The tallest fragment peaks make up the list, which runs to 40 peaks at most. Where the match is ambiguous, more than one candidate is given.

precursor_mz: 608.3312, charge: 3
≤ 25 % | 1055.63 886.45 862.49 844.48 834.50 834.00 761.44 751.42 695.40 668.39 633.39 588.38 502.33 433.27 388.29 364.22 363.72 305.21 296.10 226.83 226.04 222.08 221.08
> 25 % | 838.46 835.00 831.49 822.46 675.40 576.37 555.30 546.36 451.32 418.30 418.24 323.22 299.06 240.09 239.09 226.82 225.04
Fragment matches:
y4 418.24
y5 +H 555.30
y6 +L 668.39
y8 +AM(ox) 886.45
b1 +(tmtpro)-L 418.30
b2 +Q 546.36
b3 +E 675.40
b4 +Y 838.46
y7-CH4SO 751.42
y8-CH4SO 822.46
whole tag 305.21
Potential peptides:
* (tmtpro)-LQEYVAM(ox)LHTAAR - 99%
PTMs: a TMTpro tag on the N-terminus and oxidation on M7 | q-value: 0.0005 | Neutral mass: 1821.972 Da

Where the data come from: Protease for the digest: trypsin. Acquisition instrument: Orbitrap Fusion Lumos.